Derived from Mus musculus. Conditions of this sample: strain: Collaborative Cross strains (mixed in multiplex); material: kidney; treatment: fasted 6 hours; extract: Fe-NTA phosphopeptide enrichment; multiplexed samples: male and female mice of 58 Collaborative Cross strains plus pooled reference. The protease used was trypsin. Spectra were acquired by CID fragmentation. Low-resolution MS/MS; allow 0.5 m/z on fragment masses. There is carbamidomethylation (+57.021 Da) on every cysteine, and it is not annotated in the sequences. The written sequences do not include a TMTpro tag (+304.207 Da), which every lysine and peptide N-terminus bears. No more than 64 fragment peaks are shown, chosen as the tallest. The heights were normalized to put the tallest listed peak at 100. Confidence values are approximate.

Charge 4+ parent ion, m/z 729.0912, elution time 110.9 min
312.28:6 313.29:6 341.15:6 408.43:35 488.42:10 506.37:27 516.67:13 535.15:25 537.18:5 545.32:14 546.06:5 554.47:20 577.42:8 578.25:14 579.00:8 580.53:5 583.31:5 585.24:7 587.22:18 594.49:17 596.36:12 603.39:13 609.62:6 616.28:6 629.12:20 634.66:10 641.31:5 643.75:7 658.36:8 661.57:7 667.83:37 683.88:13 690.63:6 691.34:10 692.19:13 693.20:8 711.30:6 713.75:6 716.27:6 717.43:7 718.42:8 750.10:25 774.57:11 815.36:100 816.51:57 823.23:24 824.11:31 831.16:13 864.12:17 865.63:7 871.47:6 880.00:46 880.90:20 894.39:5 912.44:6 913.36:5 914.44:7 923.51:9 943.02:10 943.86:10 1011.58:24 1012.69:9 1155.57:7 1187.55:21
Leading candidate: TCDS[+79.9663]PQNPVDFISGPVPDSPFPR (fairly high, 95%)
PTMs: phosphorylation on S4
Molecular formula: C119[13C]7H191N30[15N]2O43PS
Mass error: -0.7 ppm
Bond coverage: 7 of 22
Neutral mass: 2912.336 Da
Residues the ladder does not order: T1-N7, P8-I12, P15-V16, S19-R23
Fragment ions:
312.28 6 n/a
313.29 6 n/a
341.15 6 n/a
408.43 35 y7++
488.42 10 n/a
506.37 27 y9++
516.67 13 n/a
535.15 25 n/a
537.18 5 n/a
545.32 14 n/a
546.06 5 n/a
554.47 20 n/a
577.42 8 n/a
578.25 14 y11++
579.00 8 n/a
580.53 5 n/a
583.31 5 n/a
585.24 7 n/a
587.22 18 n/a
594.49 17 n/a
596.36 12 n/a
603.39 13 y5
609.62 6 n/a
616.28 6 n/a
629.12 20 n/a
634.66 10 n/a
641.31 5 n/a
643.75 7 n/a
658.36 8 n/a
661.57 7 n/a
667.83 37 n/a
683.88 13 n/a
690.63 6 n/a
691.34 10 n/a
692.19 13 n/a
693.20 8 n/a
711.30 6 n/a
713.75 6 n/a
716.27 6 n/a
717.43 7 n/a
718.42 8 y6
750.10 25 n/a
774.57 11 b11-H3PO4++
815.36 100 y7
816.51 57 y7 M+1
823.23 24 n/a
824.11 31 n/a
831.16 13 b12-H3PO4++
864.12 17 y16++
865.63 7 n/a
871.47 6 n/a
880.00 46 b12++
880.90 20 n/a
894.39 5 n/a
912.44 6 n/a
913.36 5 n/a
914.44 7 n/a
923.51 9 b13++
943.02 10 b14-H2O++
943.86 10 n/a
1011.58 24 y9
1012.69 9 y9 M+1
1155.57 7 y11
1187.55 21 b7